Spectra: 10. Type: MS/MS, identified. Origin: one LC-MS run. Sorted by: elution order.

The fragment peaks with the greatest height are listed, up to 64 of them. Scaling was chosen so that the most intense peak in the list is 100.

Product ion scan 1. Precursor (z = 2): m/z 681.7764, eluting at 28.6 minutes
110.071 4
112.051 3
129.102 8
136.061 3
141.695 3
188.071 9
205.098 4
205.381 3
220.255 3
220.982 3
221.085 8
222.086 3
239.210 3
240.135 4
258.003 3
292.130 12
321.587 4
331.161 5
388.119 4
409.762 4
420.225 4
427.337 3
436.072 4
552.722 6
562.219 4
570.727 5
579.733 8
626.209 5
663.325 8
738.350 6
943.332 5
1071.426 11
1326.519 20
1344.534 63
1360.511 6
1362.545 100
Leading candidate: EEDDHTSEKSW (prob. 0.90)
Annotation: Imm-H 110.071 | y1 205.098 | y2 292.130 | y3 420.225 | b10-H2O²⁺ 570.727 | b10²⁺ 579.733 | b5 626.209 | b8 943.332 | b9 1071.426 | prec 1362.545

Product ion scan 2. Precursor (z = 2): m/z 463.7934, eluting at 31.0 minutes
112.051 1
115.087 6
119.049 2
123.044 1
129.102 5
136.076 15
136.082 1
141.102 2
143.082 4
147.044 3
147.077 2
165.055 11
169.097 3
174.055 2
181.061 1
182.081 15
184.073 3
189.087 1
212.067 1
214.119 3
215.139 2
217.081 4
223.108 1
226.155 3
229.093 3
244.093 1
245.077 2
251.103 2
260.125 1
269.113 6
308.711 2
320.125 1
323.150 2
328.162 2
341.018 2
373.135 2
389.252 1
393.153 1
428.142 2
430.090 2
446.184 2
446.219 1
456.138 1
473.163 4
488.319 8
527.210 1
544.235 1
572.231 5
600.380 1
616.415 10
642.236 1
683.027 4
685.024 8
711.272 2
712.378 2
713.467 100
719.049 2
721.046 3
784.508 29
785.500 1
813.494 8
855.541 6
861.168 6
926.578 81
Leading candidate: AAAPKVRTL (prob. 0.99)
Annotation: a2 115.087 | AP-CO internal 141.102 | b2 143.082 | AP internal 169.097 | b3 214.119 | y2-H2O 215.139 | PK internal 226.155 | y5²⁺ 308.711 | y3 389.252 | y4 488.319 | y5 616.415 | y6 713.467 | y7 784.508 | y8 855.541 | prec 926.578

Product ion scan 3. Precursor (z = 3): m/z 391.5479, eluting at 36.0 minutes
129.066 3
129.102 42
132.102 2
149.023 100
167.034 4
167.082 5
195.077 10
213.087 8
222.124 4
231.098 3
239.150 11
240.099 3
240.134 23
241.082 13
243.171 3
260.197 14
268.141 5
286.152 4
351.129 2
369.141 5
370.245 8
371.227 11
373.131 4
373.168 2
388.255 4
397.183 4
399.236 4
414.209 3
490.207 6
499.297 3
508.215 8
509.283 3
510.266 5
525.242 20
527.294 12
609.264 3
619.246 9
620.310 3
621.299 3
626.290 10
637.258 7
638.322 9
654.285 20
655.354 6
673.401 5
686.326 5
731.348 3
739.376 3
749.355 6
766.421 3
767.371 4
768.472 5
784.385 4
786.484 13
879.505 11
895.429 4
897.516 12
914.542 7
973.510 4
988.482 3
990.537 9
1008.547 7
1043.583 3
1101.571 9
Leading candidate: EEQRELQKL (prob. 0.99)
Annotation: y1 132.102 | a2 231.098 | b2-H2O 241.082 | y2-NH3 243.171 | y2 260.197 | b3-H2O 369.141 | y3-H2O 370.245 | y3-NH3 371.227 | y3 388.255 | REL internal 399.236 | EQR internal 414.209 | b4-H2O 525.242 | QREL internal 527.294 | b5-H2O 654.285 | b6-H2O 767.371 | y6-H2O 768.472 | y6 786.484 | b7-H2O 895.429 | y7-NH3 897.516 | y7 914.542 | y8 1043.583

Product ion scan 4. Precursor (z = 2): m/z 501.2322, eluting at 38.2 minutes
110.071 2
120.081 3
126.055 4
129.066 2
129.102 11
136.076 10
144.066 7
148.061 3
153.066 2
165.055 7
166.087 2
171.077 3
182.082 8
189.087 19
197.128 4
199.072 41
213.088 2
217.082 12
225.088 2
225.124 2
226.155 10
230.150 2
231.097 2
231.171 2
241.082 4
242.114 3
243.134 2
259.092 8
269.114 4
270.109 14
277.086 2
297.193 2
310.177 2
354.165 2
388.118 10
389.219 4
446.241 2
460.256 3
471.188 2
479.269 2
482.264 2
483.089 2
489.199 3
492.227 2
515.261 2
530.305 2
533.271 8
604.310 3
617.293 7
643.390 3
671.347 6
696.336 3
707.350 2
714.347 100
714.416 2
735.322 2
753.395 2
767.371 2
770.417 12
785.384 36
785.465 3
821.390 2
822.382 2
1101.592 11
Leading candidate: DTAPKYGSY (prob. 0.99)
Annotation: Imm-Y 136.076 | y1 182.082 | a2 189.087 | b2-H2O 199.072 | b2 217.082 | PK internal 226.155 | y2 269.114 | b3-H2O 270.109 | APK internal 297.193 | PKY internal 389.219 | PKYG internal 446.241 | APKY internal 460.256 | y4-H2O 471.188 | y4 489.199 | prec-H2O²⁺ 492.227 | PKYGS internal 533.271 | y5 617.293 | y6-H2O 696.336 | y6 714.347 | y7-H2O 767.371 | y7 785.384

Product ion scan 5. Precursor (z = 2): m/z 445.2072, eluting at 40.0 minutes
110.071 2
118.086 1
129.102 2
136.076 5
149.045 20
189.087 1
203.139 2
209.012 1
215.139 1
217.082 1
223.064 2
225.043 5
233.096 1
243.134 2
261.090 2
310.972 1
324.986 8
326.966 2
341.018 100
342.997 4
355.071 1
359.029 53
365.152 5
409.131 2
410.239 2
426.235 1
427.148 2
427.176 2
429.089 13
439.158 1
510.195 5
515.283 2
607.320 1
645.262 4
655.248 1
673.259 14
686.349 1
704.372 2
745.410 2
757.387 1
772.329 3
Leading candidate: HEGDAYVV (prob. 0.90)
Annotation: Imm-H 110.071 | y1 118.086 | Imm-Y 136.076 | b4 439.158 | b5 510.195 | a6 645.262 | b6-H2O 655.248 | b6 673.259 | b7 772.329

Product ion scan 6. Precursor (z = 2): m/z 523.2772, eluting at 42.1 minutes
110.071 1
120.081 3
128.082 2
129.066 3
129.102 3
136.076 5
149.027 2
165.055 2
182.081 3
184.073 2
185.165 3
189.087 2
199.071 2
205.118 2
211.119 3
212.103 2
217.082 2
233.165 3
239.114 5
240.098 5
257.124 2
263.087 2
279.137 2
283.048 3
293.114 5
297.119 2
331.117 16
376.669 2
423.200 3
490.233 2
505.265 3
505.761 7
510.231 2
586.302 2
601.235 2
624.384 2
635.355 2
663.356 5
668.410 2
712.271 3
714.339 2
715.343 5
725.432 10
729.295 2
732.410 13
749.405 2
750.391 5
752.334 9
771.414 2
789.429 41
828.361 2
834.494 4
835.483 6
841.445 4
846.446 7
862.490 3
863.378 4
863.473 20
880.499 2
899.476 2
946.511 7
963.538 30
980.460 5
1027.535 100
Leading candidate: QQGPLRSIM[+15.9949] (prob. 0.99)
Annotation: b2-H2O 239.114 | b2-NH3 240.098 | b2 257.124 | y2 279.137 | b3-NH3 297.119 | y5 635.355 | b6-NH3 663.356 | y6-CH4SO 668.410 | y7-CH4SO 725.432 | y6 732.410 | b7-H2O 749.405 | b7-NH3 750.391 | y7-H2O 771.414 | y7 789.429 | b8-H2O 862.490 | b8-NH3 863.473 | b8 880.499 | y8-H2O 899.476

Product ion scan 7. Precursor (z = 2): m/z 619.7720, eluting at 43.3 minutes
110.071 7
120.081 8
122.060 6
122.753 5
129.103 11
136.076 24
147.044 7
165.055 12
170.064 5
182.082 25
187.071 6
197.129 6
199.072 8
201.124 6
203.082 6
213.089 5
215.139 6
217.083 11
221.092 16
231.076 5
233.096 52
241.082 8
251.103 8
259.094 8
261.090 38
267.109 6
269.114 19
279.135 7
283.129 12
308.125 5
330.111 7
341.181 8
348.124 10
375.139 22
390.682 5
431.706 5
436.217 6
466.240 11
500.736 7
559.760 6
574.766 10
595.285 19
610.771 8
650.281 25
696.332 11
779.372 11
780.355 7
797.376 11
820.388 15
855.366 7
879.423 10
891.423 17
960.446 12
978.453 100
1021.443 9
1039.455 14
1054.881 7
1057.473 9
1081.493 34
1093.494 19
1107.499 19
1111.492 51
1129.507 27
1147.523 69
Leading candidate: MESAGIHETTY (prob. 0.99)
Annotation: Imm-H 110.071 | Imm-Y 136.076 | y1 182.082 | ES-H2O internal 199.072 | ES internal 217.083 | a2 233.096 | b2 261.090 | HE internal 267.109 | y2 283.129 | b3-H2O 330.111 | b3 348.124 | prec-H2O²⁺ 610.771 | y5 650.281 | y7 820.388 | b8 855.366 | y8 891.423 | y9-H2O 960.446 | y9 978.453 | b10-H2O 1039.455 | b10 1057.473 | y10 1107.499

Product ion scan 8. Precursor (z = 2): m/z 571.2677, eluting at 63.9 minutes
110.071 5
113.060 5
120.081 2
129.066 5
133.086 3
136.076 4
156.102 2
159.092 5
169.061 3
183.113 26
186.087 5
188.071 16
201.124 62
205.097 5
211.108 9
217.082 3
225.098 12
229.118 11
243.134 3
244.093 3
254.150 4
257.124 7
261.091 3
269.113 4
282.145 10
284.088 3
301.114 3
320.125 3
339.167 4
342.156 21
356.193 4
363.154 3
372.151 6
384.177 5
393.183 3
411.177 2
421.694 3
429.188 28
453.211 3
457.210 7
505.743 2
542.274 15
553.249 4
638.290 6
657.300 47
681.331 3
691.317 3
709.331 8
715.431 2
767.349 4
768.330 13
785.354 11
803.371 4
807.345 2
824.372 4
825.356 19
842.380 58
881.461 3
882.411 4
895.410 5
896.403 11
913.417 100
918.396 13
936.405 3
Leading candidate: EVAGQDISHW (prob. 0.99)
Annotation: Imm-H 110.071 | AG internal 129.066 | Imm-W 159.092 | GQ internal 186.087 | a2 201.124 | y1 205.097 | b2-H2O 211.108 | SH internal 225.098 | b2 229.118 | QD internal 244.093 | AGQ internal 257.124 | b3-H2O 282.145 | GQD internal 301.114 | b4-H2O 339.167 | y2 342.156 | VAGQ internal 356.193 | AGQD internal 372.151 | y6-H2O²⁺ 384.177 | y6²⁺ 393.183 | y3-H2O 411.177 | y7²⁺ 421.694 | y3 429.188 | DISH internal 453.211 | y8²⁺ 457.210 | y4 542.274 | y5 657.300 | y6-H2O 767.349 | y6-NH3 768.330 | y6 785.354 | y7-H2O 824.372 | y7-NH3 825.356 | y7 842.380 | y8-H2O 895.410 | y8 913.417

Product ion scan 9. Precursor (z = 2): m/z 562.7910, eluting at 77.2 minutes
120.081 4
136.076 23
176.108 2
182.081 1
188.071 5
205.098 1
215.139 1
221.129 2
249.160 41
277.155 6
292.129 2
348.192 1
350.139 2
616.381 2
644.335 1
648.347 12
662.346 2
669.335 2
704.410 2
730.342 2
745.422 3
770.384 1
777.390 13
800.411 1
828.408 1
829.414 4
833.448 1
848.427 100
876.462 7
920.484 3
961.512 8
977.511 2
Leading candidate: YIAESRLSW (prob. 0.99)
Annotation: Imm-Y 136.076 | y1 205.098 | a2 249.160 | b2 277.155 | y2 292.129 | b3 348.192 | y5 648.347 | y6 777.390 | b7 833.448 | y7 848.427 | b8 920.484 | y8 961.512

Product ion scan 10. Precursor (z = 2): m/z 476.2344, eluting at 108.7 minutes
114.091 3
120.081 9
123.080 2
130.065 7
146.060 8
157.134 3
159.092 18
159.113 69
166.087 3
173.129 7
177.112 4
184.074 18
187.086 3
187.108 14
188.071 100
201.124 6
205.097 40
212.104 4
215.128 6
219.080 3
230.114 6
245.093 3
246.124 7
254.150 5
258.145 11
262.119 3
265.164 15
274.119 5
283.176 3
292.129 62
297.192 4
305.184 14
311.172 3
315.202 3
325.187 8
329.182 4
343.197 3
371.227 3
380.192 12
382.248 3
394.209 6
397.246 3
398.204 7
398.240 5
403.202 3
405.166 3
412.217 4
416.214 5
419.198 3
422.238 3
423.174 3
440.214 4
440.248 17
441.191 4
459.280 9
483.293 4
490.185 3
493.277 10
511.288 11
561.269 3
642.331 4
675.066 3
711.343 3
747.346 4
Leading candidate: SVAASLMSW (prob. 0.99)
Annotation: Imm-W 159.092 | a2 159.113 | SL-CO internal 173.129 | y1-H2O 187.086 | b2 187.108 | SL internal 201.124 | y1 205.097 | AAS-H2O internal 212.104 | MS internal 219.080 | AAS internal 230.114 | b3 258.145 | y2-H2O 274.119 | y2 292.129 | b4-H2O 311.172 | b4 329.182 | AASL internal 343.197 | b5-H2O 398.204 | ASLM internal 403.202 | b5 416.214 | SLMS internal 419.198 | y3 423.174 | b6-H2O 511.288 | b7-H2O 642.331 | y7-H2O 747.346

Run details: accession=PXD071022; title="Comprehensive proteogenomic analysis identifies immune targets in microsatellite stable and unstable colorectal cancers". Organism(s): Homo sapiens. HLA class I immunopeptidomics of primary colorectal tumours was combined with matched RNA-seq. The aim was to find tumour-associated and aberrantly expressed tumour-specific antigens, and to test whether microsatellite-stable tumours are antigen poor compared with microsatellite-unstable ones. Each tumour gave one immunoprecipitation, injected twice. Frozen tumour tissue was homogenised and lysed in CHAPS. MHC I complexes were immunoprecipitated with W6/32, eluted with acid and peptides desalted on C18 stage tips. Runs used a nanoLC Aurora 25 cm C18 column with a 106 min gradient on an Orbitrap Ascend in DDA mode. Experimental condition: material: primary tumor tissue (large intestine); clinical group: colorectal adenocarcinoma; extract: HLA class I peptides (W6/32 immunoprecipitation). The peptides under study were measured in the absence of a protease digestion step. Measurements were performed with Orbitrap Ascend as the instrument.